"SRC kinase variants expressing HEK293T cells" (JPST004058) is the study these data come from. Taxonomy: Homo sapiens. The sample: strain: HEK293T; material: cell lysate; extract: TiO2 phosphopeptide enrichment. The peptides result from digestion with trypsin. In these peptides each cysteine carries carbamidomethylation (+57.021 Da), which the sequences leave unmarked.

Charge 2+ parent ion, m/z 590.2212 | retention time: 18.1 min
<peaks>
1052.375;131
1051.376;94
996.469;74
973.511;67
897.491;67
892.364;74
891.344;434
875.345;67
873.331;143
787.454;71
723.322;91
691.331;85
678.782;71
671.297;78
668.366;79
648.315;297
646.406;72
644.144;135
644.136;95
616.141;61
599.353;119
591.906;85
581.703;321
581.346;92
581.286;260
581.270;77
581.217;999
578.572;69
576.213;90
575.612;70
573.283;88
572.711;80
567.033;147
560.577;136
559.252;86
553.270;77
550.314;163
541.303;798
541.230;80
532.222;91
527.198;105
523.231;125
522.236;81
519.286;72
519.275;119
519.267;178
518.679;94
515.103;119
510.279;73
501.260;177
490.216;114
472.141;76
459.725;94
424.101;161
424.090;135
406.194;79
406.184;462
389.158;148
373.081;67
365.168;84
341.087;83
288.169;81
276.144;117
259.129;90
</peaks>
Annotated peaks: 406.184 y3 +CAR, 519.267 y4 +L, 648.315 y5 +E, 891.344 y6 +Y[+79.9663], 1051.376 y7 +C, 389.158 y3-NH3, 501.260 y4-H2O, 873.331 y6-H2O, 515.103 b3-NH3, 644.144 b4-NH3, 541.230 p-H3PO4 2+, 581.217 p-H2O 2+, 581.703 p-NH3 2+
Candidate peptides:
  QCY[+79.9663]ELCAR: high
Modified residues: phosphorylation on Y3
Elemental formula: C44H71N14O18PS2
Calculated monoisotopic mass: 1178.4250 Da
Precursor error: +2.4 ppm
Intensity explained: 39%
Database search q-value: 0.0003
Species: Homo sapiens
Neutral mass: 1178.428 Da